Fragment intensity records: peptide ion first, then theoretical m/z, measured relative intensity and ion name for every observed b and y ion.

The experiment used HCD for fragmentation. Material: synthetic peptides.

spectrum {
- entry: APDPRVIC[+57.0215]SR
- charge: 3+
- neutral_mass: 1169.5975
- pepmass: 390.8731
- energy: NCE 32
634.334[3] <y5>
535.266[2] <y4>
444.248[100] <y7++>
422.182[2] <y3>
284.124[1] <b3>
175.119[3] <y1>
}

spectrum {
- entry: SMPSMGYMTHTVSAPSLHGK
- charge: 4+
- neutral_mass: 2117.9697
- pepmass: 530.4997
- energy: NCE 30
1133.606[8] <y11>
996.547[26] <y10>
902.429[66] <y17++>
895.500[40] <y9>
858.913[57] <y16++>
796.431[70] <y8>
793.393[100] <y15++>
764.882[23] <y14++>
709.399[23] <y7>
683.351[25] <y13++>
638.362[99] <y6>
634.306[94] <y18+++>
617.831[8] <y12++>
567.307[13] <y11++>
541.309[35] <y5>
510.257[8] <y14+++>
454.277[16] <y4>
398.719[4] <y8++>
341.193[48] <y3>
319.685[92] <y6++>
219.080[60] <b2>
204.134[28] <y2>
147.113[23] <y1>
}

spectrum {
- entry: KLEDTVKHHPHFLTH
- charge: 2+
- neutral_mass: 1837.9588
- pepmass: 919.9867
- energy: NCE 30
1582.849[3] <b13>
1469.765[5] <b12>
1353.717[6] <y11>
1322.696[7] <b11>
1252.670[5] <y10>
1153.601[17] <y9>
1088.585[57] <b9>
1025.506[29] <y8>
951.526[13] <b8>
888.448[27] <y7>
855.939[14] <y14++>
842.452[42] <b14++>
814.467[24] <b7>
799.397[14] <y13++>
791.928[34] <b13++>
751.389[100] <y6>
735.386[20] <b12++>
734.876[9] <y12++>
686.372[24] <b6>
677.362[3] <y11++>
661.852[5] <b11++>
654.336[19] <y5>
587.304[6] <b5>
577.304[3] <y9++>
517.277[24] <y4>
486.256[26] <b4>
371.229[10] <b3>
370.208[20] <y3>
257.124[38] <y2>
242.186[3] <b2>
156.077[51] <y1>
}

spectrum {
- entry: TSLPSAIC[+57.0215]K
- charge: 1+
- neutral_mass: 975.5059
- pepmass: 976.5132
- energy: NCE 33
788.433[11] <y7>
675.349[100] <y6>
670.377[5] <b7>
578.297[7] <y5>
557.293[17] <b6>
491.265[16] <y4>
420.228[33] <y3>
307.143[63] <y2>
302.171[4] <b3>
189.087[2] <b2>
}

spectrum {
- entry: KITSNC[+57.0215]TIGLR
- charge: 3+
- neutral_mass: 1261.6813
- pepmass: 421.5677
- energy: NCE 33
805.387[3] <b7>
719.387[5] <y6>
704.340[3] <b6>
559.356[31] <y5>
544.309[6] <b5>
458.309[76] <y4>
430.266[7] <b4>
352.673[2] <b6++>
345.224[100] <y3>
343.234[9] <b3>
288.203[5] <y2>
272.658[4] <b5++>
242.186[5] <b2>
229.658[2] <y4++>
175.119[26] <y1>
}

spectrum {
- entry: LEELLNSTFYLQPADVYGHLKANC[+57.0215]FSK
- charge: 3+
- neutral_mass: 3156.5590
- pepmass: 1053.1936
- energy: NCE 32
1947.974[3] <y17>
1834.891[2] <y16>
1706.832[41] <y15>
1609.779[3] <y14>
1538.742[5] <y13>
1423.715[10] <y12>
1393.702[1] <y24++>
1337.160[6] <y23++>
1324.647[13] <y11>
1280.618[9] <y22++>
1223.597[6] <y21++>
1180.081[6] <y20++>
1161.583[15] <y10>
1129.557[8] <y19++>
1104.562[6] <y9>
1056.023[10] <y18++>
1047.536[3] <b9>
974.491[11] <y17++>
967.503[13] <y8>
917.949[4] <y16++>
854.419[67] <y7>
853.920[53] <y15++>
805.393[3] <y14++>
799.420[2] <b7>
769.875[3] <y13++>
726.324[20] <y6>
712.361[10] <y12++>
662.827[3] <y11++>
655.287[9] <y5>
598.345[6] <b5>
581.295[4] <y10++>
552.785[1] <y9++>
541.244[7] <y4>
485.261[38] <b4>
381.213[5] <y3>
372.177[100] <b3>
243.134[91] <b2>
234.145[7] <y2>
147.113[3] <y1>
}